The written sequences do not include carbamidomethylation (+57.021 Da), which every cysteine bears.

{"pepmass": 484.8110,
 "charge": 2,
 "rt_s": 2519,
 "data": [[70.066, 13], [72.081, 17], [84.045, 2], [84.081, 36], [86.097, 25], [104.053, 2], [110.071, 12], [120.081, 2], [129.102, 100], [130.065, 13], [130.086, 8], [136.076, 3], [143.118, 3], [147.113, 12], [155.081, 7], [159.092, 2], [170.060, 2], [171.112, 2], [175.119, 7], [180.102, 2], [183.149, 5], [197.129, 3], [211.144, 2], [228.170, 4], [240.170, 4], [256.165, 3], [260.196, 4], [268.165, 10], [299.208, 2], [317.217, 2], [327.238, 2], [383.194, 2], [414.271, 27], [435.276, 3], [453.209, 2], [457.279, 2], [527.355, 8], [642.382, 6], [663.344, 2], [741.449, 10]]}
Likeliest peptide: VKVDLPGIK
Confidence in the match: 99%
Competing matches: none
Formula: C45H81N11O12; Mass error: +0.9 ppm; Share of listed intensity explained: 78%
Peak annotations: y1 at 147.113 | y2 at 260.196 | y3 at 317.217 | y4 at 414.271 | y5 at 527.355 | y6 at 642.382 | y7 at 741.449 | y8++ at 435.276 | b2 at 228.170 | b3 at 327.238 | y1-H2O at 129.102 | y1-NH3 at 130.086 | y3-H2O at 299.208 | b2-NH3 at 211.144 | internal LPG at 268.165 | internal DLPG at 383.194 | P immonium at 70.066 | V immonium at 72.081 | K-NH3 immonium at 84.081 | L/I immonium at 86.097

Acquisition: The sample comes from Hyphomicrobium sp. MC8b. Conditions of this sample: strain: MC8b; material: cells; medium: mineral minimal medium; time: exponential phase; genome: PRJEB40967. enzyme=trypsin. Note that the instrument was Q Exactive HF.